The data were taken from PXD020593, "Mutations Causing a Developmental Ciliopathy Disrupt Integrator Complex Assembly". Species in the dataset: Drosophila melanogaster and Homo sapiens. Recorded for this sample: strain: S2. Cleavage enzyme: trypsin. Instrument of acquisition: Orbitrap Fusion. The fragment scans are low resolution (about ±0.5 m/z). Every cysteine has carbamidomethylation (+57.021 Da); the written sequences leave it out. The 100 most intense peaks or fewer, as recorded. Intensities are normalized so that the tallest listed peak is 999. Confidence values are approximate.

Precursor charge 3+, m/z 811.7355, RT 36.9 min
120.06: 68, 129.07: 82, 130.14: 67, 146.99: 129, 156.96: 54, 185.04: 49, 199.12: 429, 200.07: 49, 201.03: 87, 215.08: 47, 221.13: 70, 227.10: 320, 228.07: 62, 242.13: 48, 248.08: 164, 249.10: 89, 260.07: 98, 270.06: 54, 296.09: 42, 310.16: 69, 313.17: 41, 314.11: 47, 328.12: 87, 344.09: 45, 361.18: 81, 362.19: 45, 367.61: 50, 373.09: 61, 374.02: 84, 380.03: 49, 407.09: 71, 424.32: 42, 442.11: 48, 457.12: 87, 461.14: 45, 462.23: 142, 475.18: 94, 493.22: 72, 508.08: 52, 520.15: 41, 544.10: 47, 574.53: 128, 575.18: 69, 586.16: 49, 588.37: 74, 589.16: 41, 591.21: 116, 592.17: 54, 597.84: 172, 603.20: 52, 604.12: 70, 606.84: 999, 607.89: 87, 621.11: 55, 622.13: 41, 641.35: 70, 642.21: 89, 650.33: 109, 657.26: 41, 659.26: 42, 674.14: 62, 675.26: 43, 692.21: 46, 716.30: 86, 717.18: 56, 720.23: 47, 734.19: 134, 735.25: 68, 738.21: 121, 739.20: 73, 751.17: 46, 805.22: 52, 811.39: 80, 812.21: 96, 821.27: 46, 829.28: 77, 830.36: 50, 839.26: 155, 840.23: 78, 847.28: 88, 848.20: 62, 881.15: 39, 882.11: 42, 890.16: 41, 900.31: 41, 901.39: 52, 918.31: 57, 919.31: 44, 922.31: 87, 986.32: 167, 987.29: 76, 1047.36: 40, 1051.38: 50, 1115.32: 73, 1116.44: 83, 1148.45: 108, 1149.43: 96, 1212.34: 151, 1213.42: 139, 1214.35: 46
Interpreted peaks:
146.99  y1 +K
248.08  y2 +T
361.18  y3 +L
462.23  y4 +T
591.21  y5 +E
738.21  y6 +F
839.26  y7 +T
986.32  y8 +M[+15.9949]
1115.32  y9 +E
1212.34  y10 +P
606.84  y10 2+
650.33  y11 2+ +S
227.10  b2 +LL
328.12  b3 +T
475.18  b4 +F
734.19  b6 +MQ
847.28  b7 +L
918.31  b8 +A
1047.36  b9 +E
922.31  b16 2+
129.07  y1-H2O
720.23  y6-H2O
821.27  y7-H2O
597.84  y10-H2O 2+
457.12  b4-H2O
716.30  b6-H2O
829.28  b7-H2O
901.39  b8-NH3
1116.44  b10-H2O
199.12  a2
120.06  imm F
592.17  y5 isotope
735.25  b6 isotope
739.20  y6 isotope
840.23  y7 isotope
848.20  b7 isotope
987.29  y8 isotope
1213.42  y10 isotope
Sequence: LLTFMQLAESSPEM[+15.9949]TFETLTK
Certainty: almost certain, 99%
PTMs: oxidation on M14 | Molecular formula: C108H173N23O36S2 | Intensity explained: 58% | Backbone bonds with an ion: 18 of 20 | Species: Drosophila melanogaster | Measured neutral mass: 2432.185 Da